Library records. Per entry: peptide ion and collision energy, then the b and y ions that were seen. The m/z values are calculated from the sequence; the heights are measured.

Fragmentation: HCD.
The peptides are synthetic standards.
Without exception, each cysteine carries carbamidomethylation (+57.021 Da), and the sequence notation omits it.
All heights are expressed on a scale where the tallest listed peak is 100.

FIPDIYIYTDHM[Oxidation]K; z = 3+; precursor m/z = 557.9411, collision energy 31
<pre>
706.332 100 y11++,
431.207 86 y3+,
810.345 86 y6+,
147.113 51 y1+,
923.429 46 y7+,
261.160 44 b2+,
647.282 39 y5+,
294.148 33 y2+,
600.292 31 y9++,
324.145 29 y5++,
1086.492 28 y8+,
1199.577 24 y9+,
546.234 17 y4+,
657.805 17 y10++,
462.218 17 y7++,
405.676 15 y6++,
273.621 8 y4++,
749.387 2 b6+,
1524.740 1 y12+
</pre>

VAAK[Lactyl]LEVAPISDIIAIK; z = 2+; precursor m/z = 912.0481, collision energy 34
<pre>
969.598 100 y9+,
1040.635 80 y10+,
1268.746 62 y12+,
1381.830 50 y13+,
1139.703 42 y11+,
442.266 38 b4+,
171.113 26 b2+,
684.393 23 b6+,
444.318 20 y4+,
331.234 15 y3+,
557.402 15 y5+,
555.350 14 b5+,
759.461 13 y7+,
242.150 11 b3+,
147.113 9 y1+,
783.461 8 b7+,
854.498 7 b8+,
260.197 7 y2+,
672.429 5 y6+,
782.453 4 b15++,
1581.946 2 y14+,
872.545 2 y8+,
1266.694 2 b12+,
485.303 2 y9++,
1652.983 1 y15+,
1064.635 1 b10+
</pre>

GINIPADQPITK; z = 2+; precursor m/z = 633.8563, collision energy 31
<pre>
285.156 100 b3+,
869.473 85 y8+,
171.113 35 b2+,
458.297 35 y4+,
435.240 21 y8++,
147.113 17 y1+,
586.356 7 y5+,
772.420 7 y7+,
982.557 7 y9+,
248.160 4 y2+,
398.240 4 b4+,
701.383 3 y6+,
681.357 1 b7+,
566.330 1 b6+,
1096.600 1 y10+,
361.245 1 y3+
</pre>

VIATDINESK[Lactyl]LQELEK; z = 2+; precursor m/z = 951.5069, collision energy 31
<pre>
213.160 100 b2+,
1289.658 81 y10+,
1046.573 52 y8+,
518.282 39 y4+,
284.197 38 b3+,
500.271 35 b5+,
759.425 34 y6+,
1175.615 32 y9+,
389.239 31 y3+,
147.113 30 y1+,
646.341 28 y5+,
1689.854 21 y14+,
276.155 20 y2+,
1402.742 18 y11+,
959.541 16 y7+,
1618.817 16 y13+,
1517.769 14 y12+,
727.398 10 b7+,
385.245 10 b4+,
613.356 8 b6+,
901.973 6 y15++,
701.875 2 y11++,
878.454 2 b15++,
845.431 1 y14++,
757.391 1 b13++,
1256.673 1 b11+,
692.870 1 b12++,
1384.732 1 b12+
</pre>

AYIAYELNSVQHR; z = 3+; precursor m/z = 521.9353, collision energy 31
<pre>
235.108 100 b2+,
740.380 62 y6+,
175.119 46 y1+,
626.337 45 y5+,
573.289 43 y9++,
608.807 39 y10++,
853.464 39 y7+,
348.192 34 b3+,
440.236 27 y3+,
665.349 26 y11++,
982.506 23 y8+,
427.236 18 y7++,
539.305 16 y4+,
491.757 14 y8++,
312.178 12 y2+,
1145.570 10 y9+,
313.672 7 y5++,
711.335 5 b6+,
1216.607 4 y10+,
419.229 4 b4+,
370.694 3 y6++,
695.344 2 b12++,
938.462 2 b8+,
824.419 1 b7+,
1025.494 1 b9+
</pre>